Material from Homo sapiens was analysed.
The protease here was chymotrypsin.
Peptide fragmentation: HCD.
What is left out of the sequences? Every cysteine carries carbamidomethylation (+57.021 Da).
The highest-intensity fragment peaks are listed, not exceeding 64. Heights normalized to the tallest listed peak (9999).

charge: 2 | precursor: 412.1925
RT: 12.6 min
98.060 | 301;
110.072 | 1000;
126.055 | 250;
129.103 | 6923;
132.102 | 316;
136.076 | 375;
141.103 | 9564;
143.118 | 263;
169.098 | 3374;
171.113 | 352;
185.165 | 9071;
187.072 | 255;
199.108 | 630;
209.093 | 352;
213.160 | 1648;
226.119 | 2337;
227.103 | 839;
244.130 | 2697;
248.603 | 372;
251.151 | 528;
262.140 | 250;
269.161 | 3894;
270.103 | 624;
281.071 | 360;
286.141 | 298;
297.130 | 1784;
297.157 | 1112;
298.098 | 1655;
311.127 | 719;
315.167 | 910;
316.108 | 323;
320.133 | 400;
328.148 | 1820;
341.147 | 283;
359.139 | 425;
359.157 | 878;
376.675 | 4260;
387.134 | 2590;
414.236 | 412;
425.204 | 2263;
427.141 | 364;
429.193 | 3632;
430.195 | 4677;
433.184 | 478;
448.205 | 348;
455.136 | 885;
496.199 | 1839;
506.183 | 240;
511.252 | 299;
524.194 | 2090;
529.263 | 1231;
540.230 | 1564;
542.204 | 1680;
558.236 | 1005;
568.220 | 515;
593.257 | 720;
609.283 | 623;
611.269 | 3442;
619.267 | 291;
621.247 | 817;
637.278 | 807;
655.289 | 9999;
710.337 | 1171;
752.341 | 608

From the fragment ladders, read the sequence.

In neutral form, the 2+ precursor at m/z 412.1925 has a mass of 822.370 Da.

With water plus a proton (19.018) as the starting point, the y ladder from the C-terminus reads:
y1 132.102: +113.084 = L/I
y2 269.161: +137.059 = H
y3 429.193: +160.032 = C(+57.02)
y4 558.236: +129.043 = E
y5 655.289: +97.053 = P
y6 752.341: +97.052 = P
Delta (MH+ - last y): 71.04 = A

The spectrum is assigned to APPECHL, calculated mass 822.369 Da. The ladders do not distinguish L from I.

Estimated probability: 99%
Peak assignments: 132.10 is y1, 269.16 is y2, 429.19 is y3, 558.24 is y4, 655.29 is y5, 328.15 is y5 2+, 752.34 is y6, 376.68 is y6 2+, 169.10 is b2, 251.15 is y2-H2O, 540.23 is y4-H2O, 637.28 is y5-H2O, 141.10 is a2, 387.13 is internal-PEC, 427.14 is internal-ECH, 524.19 is internal-PECH, 621.25 is internal-PPECH, 110.07 is immonium H